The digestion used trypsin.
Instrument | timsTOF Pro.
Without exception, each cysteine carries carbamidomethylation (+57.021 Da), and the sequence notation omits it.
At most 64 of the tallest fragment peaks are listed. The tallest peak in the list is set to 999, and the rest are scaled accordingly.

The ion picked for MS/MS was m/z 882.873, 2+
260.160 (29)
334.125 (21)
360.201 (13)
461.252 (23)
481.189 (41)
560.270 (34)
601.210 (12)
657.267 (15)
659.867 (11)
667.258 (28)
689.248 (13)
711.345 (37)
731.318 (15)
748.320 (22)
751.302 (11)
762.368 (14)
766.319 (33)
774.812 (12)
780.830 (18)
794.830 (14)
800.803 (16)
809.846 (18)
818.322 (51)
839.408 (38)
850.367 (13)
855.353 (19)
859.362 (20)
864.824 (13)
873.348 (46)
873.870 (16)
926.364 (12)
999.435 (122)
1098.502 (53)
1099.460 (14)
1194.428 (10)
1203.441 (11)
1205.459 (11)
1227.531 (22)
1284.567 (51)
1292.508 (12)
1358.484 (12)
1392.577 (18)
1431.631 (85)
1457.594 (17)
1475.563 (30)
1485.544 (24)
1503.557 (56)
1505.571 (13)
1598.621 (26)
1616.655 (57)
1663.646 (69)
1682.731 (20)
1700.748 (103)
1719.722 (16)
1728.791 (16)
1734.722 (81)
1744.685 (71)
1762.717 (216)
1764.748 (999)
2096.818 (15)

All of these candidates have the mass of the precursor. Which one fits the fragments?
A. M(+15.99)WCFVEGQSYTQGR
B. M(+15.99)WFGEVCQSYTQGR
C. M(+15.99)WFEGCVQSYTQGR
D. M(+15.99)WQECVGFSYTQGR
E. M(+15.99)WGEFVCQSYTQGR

Option: B; peptide: M(+15.99)WFGEVCQSYTQGR.

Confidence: near certain
Peak identities: b2 (334.125), y3 (360.201), y4 (461.252), b3 (481.189), b5 (667.258), y6 (711.345), b6-18 (748.320), b6 (766.319), y7 (839.408), parent-18(2+) (873.870), b7 (926.364), y8 (999.435), y9 (1098.502), y10 (1227.531), y11 (1284.567), y12 (1431.631), parent (1764.748)